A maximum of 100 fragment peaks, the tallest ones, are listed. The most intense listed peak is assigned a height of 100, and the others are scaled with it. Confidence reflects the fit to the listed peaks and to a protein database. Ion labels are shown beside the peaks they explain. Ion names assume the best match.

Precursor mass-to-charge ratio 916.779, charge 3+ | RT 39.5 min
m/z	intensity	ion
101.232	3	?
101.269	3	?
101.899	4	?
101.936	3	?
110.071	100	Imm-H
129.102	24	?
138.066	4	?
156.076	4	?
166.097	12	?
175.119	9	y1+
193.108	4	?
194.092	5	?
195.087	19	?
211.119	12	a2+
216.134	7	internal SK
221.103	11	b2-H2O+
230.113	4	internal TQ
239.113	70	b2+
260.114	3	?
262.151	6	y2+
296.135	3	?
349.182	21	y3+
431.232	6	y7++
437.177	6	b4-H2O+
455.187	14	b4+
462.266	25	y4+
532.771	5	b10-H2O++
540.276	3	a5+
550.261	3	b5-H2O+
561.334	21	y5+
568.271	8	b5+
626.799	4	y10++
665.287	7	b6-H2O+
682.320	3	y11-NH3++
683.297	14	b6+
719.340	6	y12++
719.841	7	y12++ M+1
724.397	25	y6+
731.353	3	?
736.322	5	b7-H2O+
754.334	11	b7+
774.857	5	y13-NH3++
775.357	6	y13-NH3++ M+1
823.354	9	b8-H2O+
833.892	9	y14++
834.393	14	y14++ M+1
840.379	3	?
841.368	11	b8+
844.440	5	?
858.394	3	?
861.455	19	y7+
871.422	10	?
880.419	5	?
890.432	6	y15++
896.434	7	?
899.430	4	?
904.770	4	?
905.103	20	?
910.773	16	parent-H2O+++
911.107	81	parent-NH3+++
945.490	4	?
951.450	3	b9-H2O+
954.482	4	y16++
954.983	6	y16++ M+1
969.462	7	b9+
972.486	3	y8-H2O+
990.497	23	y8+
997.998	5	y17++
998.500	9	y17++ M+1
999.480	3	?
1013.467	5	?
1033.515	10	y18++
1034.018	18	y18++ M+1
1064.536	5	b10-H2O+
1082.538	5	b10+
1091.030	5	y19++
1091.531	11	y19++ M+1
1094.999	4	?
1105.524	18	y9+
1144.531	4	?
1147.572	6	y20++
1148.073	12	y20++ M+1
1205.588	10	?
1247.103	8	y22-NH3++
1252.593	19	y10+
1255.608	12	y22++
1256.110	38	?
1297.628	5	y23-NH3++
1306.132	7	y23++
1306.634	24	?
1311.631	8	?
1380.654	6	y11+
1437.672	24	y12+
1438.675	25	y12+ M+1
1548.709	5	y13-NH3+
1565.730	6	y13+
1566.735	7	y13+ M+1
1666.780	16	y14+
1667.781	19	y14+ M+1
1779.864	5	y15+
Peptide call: HTTDLDASKITQGQFDEHYVLSSR (confidence 99%)
Modified residues: none
Formula: C118H182N34O42
Explained intensity: 78%
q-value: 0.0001
Observed mass: 2747.315 Da

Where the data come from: The origin of the sample is Homo sapiens. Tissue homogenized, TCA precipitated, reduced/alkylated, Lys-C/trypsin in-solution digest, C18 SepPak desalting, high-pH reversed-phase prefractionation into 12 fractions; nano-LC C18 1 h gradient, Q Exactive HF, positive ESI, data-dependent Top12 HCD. Sample conditions: material: right atrium biopsy; clinical group: mitral valve regurgitation; fraction: 2. The protease used was trypsin. Fragmentation was done with HCD.